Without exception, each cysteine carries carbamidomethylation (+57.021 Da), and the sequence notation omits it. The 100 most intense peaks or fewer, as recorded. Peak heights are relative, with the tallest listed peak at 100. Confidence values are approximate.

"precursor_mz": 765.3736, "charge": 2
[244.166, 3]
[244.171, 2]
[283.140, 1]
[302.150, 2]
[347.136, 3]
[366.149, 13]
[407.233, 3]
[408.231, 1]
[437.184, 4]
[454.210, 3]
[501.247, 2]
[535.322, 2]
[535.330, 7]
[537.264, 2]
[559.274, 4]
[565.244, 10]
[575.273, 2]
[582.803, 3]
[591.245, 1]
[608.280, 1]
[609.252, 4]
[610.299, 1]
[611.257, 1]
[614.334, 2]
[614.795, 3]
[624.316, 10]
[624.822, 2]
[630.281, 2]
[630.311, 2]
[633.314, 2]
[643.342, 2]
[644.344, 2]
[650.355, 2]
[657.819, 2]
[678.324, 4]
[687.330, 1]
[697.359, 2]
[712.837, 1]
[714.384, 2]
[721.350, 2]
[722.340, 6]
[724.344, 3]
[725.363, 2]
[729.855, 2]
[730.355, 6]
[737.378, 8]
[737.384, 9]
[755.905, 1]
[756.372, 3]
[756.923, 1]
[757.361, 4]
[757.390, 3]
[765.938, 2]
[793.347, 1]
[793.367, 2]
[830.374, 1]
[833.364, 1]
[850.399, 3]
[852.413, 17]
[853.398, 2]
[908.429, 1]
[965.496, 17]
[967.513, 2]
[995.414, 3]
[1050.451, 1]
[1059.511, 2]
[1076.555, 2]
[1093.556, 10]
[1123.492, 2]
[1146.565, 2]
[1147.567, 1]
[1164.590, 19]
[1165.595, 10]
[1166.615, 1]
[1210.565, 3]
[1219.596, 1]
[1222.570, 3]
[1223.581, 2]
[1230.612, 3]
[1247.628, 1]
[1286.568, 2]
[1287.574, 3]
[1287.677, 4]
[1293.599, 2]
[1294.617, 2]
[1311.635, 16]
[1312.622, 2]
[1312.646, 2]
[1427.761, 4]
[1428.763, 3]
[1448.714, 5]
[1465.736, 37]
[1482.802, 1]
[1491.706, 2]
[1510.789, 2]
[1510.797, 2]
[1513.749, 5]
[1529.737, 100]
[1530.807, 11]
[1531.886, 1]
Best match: AFM[Oxidation]AQLDSDKYPK 99%
Mods: oxidation on M3
Precursor error: +6.2 ppm
Bonds covered: 11 of 12
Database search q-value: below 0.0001
Source protein: LysM peptidoglycan-binding domain-containing protein (D1632_07325, A0A3M7LBL0)
Location: 188-200
Organism: Chryseobacterium nematophagum
Observed mass: 1528.733 Da
Order not fixed by the main ion series: P12-K13
Peak labels: precursor at 1529.737; y10 at 1164.590; y7 at 852.413; y8 at 965.496; y11 at 1311.635; b3 at 366.149; y10 M+1 at 1165.595; y9 at 1093.556; b5 at 565.244; y6 at 737.384; b4 at 437.184; b6 at 678.324; b9 at 995.414; b11 M+1 at 1287.574; precursor-18^2+ at 756.372; y2 at 244.166; b11-64 at 1222.570; y3 at 407.233; y10^2+ at 582.803; b11-64 M+1 at 1223.581; y12^2+ at 729.855; b5-64 at 501.247; b10-64 at 1059.511; b6-64 at 614.334; b11 at 1286.568; y5 at 650.355; y11 M+1 at 1312.646; y11-18 at 1293.599; y4 at 535.322; b3-64 at 302.150; y5-17 at 633.314; y10-18 at 1146.565; y12-17^2+ at 721.350; b10 at 1123.492; y11-64 at 1247.628; y10-18 M+1 at 1147.567; b7 at 793.347

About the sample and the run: The sample material stems from Chryseobacterium nematophagum. Sample conditions: material: culture supernatant (secreted proteins); time: overnight culture; extract: TCA precipitation. The proteins had been digested by trypsin. The peptides were measured on timsTOF HT.